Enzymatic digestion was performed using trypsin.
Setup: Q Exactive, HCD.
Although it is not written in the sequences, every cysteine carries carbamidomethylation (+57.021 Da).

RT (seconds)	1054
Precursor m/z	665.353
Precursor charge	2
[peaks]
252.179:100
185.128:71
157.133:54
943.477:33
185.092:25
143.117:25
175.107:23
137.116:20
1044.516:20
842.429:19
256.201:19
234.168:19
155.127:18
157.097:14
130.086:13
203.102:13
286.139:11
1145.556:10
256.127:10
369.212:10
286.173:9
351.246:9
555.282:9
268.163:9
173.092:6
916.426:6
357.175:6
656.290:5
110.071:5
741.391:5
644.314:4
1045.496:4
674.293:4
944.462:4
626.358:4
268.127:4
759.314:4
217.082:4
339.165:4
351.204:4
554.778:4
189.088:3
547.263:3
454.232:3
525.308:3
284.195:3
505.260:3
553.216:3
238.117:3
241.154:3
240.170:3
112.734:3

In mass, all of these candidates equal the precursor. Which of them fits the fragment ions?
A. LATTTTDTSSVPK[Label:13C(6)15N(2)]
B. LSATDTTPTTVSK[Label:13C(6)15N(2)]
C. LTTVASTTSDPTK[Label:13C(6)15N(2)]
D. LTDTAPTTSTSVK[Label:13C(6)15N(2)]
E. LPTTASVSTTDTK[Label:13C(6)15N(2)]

It is A, LATTTTDTSSVPK[Label:13C(6)15N(2)].

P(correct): 99%
Labelled peaks: {"y2+": 252.18, "b2+": 185.13, "a2+": 157.13, "y9+": 943.48, "int TT-H2O": 185.09, "int TT-CO": 175.11, "y1-H2O+": 137.12, "y10+": 1044.52, "y8+": 842.43, "y2-H2O+": 234.17, "y1+": 155.13, "int TT": 203.10, "y11+": 1145.56, "b4-H2O+": 369.21, "b3+": 286.17, "y3+": 351.25, "b3-H2O+": 268.16, "int AT": 173.09, "y7+": 741.39, "y6+": 626.36, "int TD": 217.08, "int TS": 189.09, "y5+": 525.31}